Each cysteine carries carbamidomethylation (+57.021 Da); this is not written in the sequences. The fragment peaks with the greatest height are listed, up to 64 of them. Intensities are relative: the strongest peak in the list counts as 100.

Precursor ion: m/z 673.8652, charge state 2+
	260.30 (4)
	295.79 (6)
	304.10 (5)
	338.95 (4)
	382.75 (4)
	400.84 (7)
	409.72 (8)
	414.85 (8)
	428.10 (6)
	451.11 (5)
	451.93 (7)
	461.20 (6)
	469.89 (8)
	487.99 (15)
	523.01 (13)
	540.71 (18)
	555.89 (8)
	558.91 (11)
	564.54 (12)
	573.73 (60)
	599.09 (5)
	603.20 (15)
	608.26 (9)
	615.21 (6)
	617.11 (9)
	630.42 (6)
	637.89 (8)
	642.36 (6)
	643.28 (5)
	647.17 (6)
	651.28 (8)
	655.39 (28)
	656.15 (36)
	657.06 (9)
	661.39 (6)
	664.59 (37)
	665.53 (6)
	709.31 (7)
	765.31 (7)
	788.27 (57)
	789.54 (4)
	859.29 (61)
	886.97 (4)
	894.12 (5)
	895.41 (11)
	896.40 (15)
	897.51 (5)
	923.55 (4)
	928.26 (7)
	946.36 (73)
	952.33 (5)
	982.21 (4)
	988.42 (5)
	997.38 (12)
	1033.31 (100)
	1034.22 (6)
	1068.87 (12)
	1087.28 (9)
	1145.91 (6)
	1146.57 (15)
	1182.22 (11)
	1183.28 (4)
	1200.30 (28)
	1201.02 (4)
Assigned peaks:
- y5+, 603.20
- y7+ +NA, 788.27
- y8+ +A, 859.29
- y9+ +S, 946.36
- y10+ +S, 1033.31
- y11+ +L, 1146.57
- y11++, 573.73
- y12++ +S, 617.11
- b6+, 558.91
- b10+, 988.42
- b11+ +V, 1087.28
- b12+ +I, 1200.30
- y9-H2O+, 928.26
- y12-H2O++, 608.26
- y4+ or b5+, 487.99
- b7-NH3+ or y6-H2O+, 656.15
- prec-H2O++, 664.59
- y10+ iso1, 1034.22
Call: LSLSSANADEVIK
Assignment confidence: almost certain
Alternative assignments: -
Modified residues: none; Molecular formula: C57H99N15O22; Calculated monoisotopic mass: 1345.7089 Da; Mass error: +5.1 ppm; Explained intensity: 61%; Backbone bonds with an ion: 10 of 12; Source protein: BREX system P-loop protein BrxC (C8U37_11465, A0A2T5IHR1); Measured neutral mass: 1345.716 Da

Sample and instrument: Taxonomy: Trichococcus patagoniensis. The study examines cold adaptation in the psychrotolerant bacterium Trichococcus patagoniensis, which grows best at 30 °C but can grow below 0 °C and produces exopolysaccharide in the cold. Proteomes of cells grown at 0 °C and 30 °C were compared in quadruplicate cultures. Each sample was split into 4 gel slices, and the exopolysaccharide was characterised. Digested with trypsin. MS instrument: LTQ Orbitrap | fragmentation: CID. The fragment scans are low resolution (about ±0.5 m/z).